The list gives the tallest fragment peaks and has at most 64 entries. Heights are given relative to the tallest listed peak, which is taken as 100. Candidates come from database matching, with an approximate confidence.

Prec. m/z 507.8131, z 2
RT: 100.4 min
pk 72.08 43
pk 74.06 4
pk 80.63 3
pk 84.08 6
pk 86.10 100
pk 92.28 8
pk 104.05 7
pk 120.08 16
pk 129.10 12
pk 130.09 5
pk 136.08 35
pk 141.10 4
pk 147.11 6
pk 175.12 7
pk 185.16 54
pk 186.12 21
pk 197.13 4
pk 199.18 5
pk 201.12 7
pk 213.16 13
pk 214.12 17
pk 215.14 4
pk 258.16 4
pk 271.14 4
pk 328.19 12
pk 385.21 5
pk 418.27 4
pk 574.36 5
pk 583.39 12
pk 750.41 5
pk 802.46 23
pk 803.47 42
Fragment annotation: immonium V 72.08; immonium T 74.06; immonium K-NH3 84.08; immonium L/I 86.10; y1-H2O 129.10; y1-NH3 130.09; y1 147.11; a2 185.16; y2-NH3 201.12; b2 213.16; b3 328.19; int. VDIG 385.21; y4 418.27; y6 574.36; y8 802.46
Best hit: LVDIGVVTAK (secure)
Modifications: none
Chemical formula: C46H83N11O14
Calculated mass: 1013.6121 Da
Cleavages seen: 5 of 9
Protein match: NADH dehydrogenase subunit 7 (nad7, Q3S278)
Position in protein: 207-216
Residues the ladder does not order: L1-V2, G5-V6, V7-A9

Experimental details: Experimental condition: organism: Thalassiosira pseudonana; strain: CCMP1335; material: whole cells; treatment: zinc added (no cobalt); time: log phase; medium: EDTA-buffered trace metal seawater medium. enzyme=trypsin. Tandem mass spectra were obtained on Q Exactive.